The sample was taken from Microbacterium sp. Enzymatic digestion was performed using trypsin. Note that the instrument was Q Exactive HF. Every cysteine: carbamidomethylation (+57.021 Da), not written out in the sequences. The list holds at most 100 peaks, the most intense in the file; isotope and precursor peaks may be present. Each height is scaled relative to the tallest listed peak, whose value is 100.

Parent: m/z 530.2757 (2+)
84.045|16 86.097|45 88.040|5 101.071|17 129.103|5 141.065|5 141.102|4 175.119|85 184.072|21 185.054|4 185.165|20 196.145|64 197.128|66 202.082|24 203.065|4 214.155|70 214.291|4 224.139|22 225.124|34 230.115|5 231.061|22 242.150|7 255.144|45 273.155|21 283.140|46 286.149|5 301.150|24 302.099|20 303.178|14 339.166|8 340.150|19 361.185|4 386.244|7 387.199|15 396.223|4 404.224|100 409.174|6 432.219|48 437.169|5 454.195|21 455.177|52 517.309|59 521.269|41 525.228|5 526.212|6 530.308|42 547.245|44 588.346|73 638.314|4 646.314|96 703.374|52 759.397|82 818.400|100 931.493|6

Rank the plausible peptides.
1. QLDDAITQR	99%

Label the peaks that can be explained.
404.224: y3
818.400: y7
175.119: y1
588.346: y5
214.155: a2
517.309: y4
455.177: b4-17
703.374: y6
86.097: immonium L/I
521.269: precursor-18^2+
225.124: b2-17
224.139: b2-18
231.061: internal DD
454.195: b4-18
302.099: internal DDA
340.150: b3-17
101.071: a1
84.045: immonium Q-17
387.199: y3-17
303.178: y2
339.166: b3-18
242.150: b2
526.212: b5-17
525.228: b5-18
286.149: y2-17
88.040: immonium D
230.115: internal TQ
638.314: b6-18
203.065: internal DD-28
Apparently also in the isolation window: GGSVIVDAADR, 2+, precursor 530.28. Ions: b3 202.082, b4 301.150, y3 361.185, y4 432.219, y5 547.245, y6 646.314, y7 759.397